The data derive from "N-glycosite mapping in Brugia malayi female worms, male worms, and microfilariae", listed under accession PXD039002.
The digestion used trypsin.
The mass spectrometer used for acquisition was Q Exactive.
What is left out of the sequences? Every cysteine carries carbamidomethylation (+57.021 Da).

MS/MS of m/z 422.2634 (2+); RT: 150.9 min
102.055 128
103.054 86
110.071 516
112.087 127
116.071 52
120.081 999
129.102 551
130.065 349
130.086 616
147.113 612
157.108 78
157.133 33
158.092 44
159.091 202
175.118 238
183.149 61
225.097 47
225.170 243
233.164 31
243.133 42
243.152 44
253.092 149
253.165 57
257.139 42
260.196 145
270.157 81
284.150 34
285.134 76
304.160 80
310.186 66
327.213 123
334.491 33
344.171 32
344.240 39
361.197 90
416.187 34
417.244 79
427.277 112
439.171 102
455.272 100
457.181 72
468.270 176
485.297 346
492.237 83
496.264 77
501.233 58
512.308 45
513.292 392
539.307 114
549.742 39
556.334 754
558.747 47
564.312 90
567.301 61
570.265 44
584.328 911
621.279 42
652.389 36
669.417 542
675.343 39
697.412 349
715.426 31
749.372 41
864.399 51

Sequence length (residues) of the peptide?
The peptide has 7 residues.

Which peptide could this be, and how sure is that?
RIGWAIK
Probability correct: 0.98
Runners-up: n/a

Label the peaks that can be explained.
584.328 b5; 556.334 a5; 130.086 y1-NH3; 147.113 y1; 129.102 y1-H2O; 669.417 a6; 513.292 b4; 697.412 b6; 485.297 a4; 159.091 imm(W); 260.196 y2; 112.087 imm(R-NH3); 327.213 b3; 496.264 b4-NH3; 310.186 b3-NH3; 567.301 b5-NH3; 253.165 b2-NH3

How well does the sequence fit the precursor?
The error is -0.5 ppm, given a calculated m/z of 422.2636.

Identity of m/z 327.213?
The peak at m/z 327.213 is b3: the first 3 residues (RIG), charge 1+.

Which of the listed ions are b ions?
b3, b4, b5 and b6.

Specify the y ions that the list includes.
y1 and y2.